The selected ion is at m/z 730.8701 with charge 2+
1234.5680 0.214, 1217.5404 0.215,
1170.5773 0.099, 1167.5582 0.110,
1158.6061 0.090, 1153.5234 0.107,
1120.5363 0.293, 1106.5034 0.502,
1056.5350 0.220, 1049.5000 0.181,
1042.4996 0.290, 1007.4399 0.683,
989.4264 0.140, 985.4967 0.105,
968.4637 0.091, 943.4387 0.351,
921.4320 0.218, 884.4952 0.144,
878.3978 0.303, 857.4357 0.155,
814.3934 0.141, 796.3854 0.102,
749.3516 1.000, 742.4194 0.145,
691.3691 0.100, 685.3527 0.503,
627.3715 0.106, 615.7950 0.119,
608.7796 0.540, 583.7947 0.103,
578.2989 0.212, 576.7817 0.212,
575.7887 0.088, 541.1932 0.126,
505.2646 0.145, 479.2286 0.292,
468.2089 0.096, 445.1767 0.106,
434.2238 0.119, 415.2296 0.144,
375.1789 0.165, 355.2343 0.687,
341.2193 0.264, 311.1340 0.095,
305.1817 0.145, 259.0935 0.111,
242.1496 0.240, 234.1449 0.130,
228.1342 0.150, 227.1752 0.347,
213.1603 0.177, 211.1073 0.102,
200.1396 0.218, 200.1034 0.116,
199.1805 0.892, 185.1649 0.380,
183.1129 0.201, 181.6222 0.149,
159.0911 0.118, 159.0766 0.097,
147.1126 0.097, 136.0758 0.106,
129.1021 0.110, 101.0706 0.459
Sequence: LIQVEEPM(ox)AEASK (prob. 75%); alternatively something else (prob. 25%)
Neutral mass: 1459.726 Da
Fragment ions: {"147.1126": "y1", "234.1449": "y2", "305.1817": "y3", "434.2238": "y4", "505.2646": "y5", "749.3516": "y7", "375.1789": "y7 2+", "878.3978": "y8", "1007.4399": "y9", "1106.5034": "y10", "1234.5680": "y11", "227.1752": "b2", "355.2343": "b3", "129.1021": "y1-H2O", "685.3527": "y7-CH4SO", "814.3934": "y8-CH4SO", "943.4387": "y9-CH4SO", "989.4264": "y9-H2O", "1042.4996": "y10-CH4SO", "1217.5404": "y11-NH3", "608.7796": "y11-H2O 2+", "199.1805": "a2", "159.0766": "internal AS", "200.1396": "internal QV-CO", "228.1342": "internal QV", "242.1496": "internal IQ", "259.0935": "internal EE", "341.2193": "internal IQV", "445.1767": "internal EPM(ox)A", "101.0706": "imm Q"}

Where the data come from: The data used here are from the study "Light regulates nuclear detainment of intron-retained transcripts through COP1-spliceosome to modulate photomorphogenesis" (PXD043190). Species sampled: Arabidopsis thaliana. Proteins were subjected to digestion with trypsin. How were the spectra acquired? On Orbitrap Fusion, using HCD.